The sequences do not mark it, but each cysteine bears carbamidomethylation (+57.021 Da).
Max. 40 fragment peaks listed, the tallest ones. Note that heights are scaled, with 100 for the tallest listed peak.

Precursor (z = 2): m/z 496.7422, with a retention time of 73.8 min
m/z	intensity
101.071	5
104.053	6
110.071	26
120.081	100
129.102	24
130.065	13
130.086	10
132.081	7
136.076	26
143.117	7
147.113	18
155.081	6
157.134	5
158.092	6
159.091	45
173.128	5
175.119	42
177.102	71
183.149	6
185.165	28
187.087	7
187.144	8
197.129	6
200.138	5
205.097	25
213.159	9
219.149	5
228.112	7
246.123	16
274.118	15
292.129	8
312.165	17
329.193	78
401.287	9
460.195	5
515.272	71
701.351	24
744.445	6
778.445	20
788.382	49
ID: GFSWWPGR
Confidence in the match: almost certain, 99%
Not ruled out: none found
PTMs: none; Elemental formula: C49H61N13O10; Calculated monoisotopic mass: 991.4664 Da; From protein: DNA (cytosine-5)-methyltransferase 3A (DNMT3A, Q9Y6K1); Position in protein: 302-309; Taxon: Homo sapiens; Precursor neutral mass: 991.470 Da
Identified fragments:
- imm F, 120.081
- internal PG, 155.081
- y1-NH3+, 158.092
- imm W, 159.091
- y1+, 175.119
- a2+, 177.102
- b2-H2O+, 187.087
- b2+, 205.097
- b3-H2O+, 274.118
- b3+, 292.129
- y3-NH3+, 312.165
- y3+, 329.193
- b4-H2O+, 460.195
- y4+, 515.272
- y5+, 701.351
- y6+, 788.382

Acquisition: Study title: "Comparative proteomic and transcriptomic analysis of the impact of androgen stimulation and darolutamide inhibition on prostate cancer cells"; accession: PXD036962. Material from Homo sapiens was analysed. Protease: trypsin. Mass spectrometer: Q Exactive Plus. Fragmentation method: HCD.